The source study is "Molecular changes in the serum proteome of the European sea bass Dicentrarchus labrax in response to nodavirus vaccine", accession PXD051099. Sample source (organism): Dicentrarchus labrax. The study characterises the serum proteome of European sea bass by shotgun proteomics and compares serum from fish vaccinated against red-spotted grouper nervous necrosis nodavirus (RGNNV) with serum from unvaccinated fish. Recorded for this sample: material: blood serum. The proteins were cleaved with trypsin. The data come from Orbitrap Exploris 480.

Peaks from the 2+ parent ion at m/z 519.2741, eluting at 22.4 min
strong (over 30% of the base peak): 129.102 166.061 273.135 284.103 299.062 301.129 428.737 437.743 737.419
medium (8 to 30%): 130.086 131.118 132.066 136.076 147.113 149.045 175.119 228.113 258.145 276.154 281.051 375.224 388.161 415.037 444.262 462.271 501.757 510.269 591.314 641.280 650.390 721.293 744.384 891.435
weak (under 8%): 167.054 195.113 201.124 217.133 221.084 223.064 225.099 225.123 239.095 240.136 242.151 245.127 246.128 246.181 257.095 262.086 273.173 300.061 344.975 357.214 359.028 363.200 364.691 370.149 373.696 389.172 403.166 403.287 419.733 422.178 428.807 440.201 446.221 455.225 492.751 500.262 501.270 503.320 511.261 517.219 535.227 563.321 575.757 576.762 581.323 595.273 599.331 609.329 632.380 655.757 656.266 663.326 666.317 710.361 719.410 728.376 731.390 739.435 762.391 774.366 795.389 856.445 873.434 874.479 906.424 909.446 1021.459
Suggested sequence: YHSFKVEK
Estimated probability: 99%
Mods: none; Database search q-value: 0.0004; Neutral mass: 1036.534 Da; Termini: one end was not made by the enzyme; Residues whose order the peaks leave open: none
Labelled peaks: y1-H2O (129.102), y1-NH3 (130.086), Y immonium (136.076), y1 (147.113), internal HS (225.099), y2-H2O (258.145), a2 (273.135), y2 (276.154), b2 (301.129), y3-H2O (357.214), internal SFK (363.200), b3-H2O (370.149), y3 (375.224), b3 (388.161), y7-H2O++ (428.737), y7++ (437.743), b7++ (446.221), internal SFKV (462.271), internal HSFK (500.262), y4 (503.320), precursor-H2O++ (510.269), b4-H2O (517.219), b4 (535.227), y5-H2O (632.380), y5 (650.390), b5 (663.326), y6-H2O (719.410), y6 (737.419), b6-H2O (744.384), b6 (762.391), y7 (874.479), b7 (891.435)